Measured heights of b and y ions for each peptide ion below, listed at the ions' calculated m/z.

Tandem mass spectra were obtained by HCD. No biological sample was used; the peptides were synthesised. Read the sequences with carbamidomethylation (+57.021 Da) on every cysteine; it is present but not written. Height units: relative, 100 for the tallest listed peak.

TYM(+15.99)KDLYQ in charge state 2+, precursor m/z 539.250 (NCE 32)
(147.076 100) y1,
(265.118 14) b2,
(310.140 22) y2,
(655.276 26) b5,
(666.346 12) y5,
(768.360 23) b6,
(813.381 43) y6,
(931.423 9) b7,
(976.444 6) y7

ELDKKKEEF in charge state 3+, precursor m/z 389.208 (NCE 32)
(166.086 100) y1,
(340.684 3) y5++,
(358.161 3) b3,
(404.732 39) y6++,
(436.248 13) b7++,
(462.245 19) y7++,
(500.769 38) b8++,
(518.787 10) y8++,
(552.266 13) y4,
(680.361 19) y5,
(808.456 4) y6

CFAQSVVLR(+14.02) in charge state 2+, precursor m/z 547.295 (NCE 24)
(189.135 8) y1,
(302.219 10) y2,
(308.106 48) b2,
(379.143 37) b3,
(393.745 2) y7++,
(401.287 16) y3,
(467.279 3) y8++,
(500.355 14) y4,
(507.202 12) b4,
(587.388 51) y5,
(594.234 4) b5,
(693.302 2) b6,
(715.446 47) y6,
(786.483 100) y7,
(792.371 2) b7,
(933.552 5) y8